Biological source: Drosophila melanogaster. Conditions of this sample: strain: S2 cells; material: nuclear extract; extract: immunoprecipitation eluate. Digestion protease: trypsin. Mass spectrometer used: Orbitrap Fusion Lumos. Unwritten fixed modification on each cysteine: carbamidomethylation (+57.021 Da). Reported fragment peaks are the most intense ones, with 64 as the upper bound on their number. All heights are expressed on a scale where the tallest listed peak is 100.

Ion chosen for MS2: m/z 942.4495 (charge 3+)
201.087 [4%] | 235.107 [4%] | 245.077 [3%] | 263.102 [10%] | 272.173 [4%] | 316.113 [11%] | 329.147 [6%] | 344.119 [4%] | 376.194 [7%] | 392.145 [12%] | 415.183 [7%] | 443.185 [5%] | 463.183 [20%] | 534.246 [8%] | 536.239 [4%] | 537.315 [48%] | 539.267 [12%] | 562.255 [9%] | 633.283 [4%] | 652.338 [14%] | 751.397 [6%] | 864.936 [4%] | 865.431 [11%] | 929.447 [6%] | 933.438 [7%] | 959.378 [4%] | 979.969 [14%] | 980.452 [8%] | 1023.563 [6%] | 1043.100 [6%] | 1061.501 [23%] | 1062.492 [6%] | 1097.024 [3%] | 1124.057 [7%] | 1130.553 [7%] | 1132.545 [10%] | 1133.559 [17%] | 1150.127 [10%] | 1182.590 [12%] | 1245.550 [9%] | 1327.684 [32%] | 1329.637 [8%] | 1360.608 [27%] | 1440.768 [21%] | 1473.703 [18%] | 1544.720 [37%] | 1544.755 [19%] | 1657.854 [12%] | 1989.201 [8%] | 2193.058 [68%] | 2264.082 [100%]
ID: FDEAVAAYTEAIALDDQNHVLYSNR (0.99)
Formula: C124H185N33O43; Calculated mass: 2824.3304 Da; Mass error: -1.3 ppm; Organism: Drosophila melanogaster; Neutral mass: 2824.327 Da; Residues whose order the peaks leave open: F1-D2, Q17-H19, S23-R25
Interpreted peaks: y3 +SNR = 376.194; y4 +Y = 539.267; y5 +L = 652.338; y6 +V = 751.397; y9 +QNH = 1130.553; y11 +DD = 1360.608; y12 +L = 1473.703; y13 +A = 1544.755; y14 +I = 1657.854; y15++ +A = 864.936; y16++ +E = 929.447; y17++ +T = 979.969; y18++ +Y = 1061.501; y19 +A = 2193.058; y19++ = 1097.024; y20 +A = 2264.082; y20++ = 1132.545; b2 +FD = 263.102; b3 +E = 392.145; b4 +A = 463.183; b5 +V = 562.255; b6 +A = 633.283; y20-NH3++ = 1124.057; a2 = 235.107; int EA = 201.087; int DE = 245.077; int DEA = 316.113; int DEAV = 415.183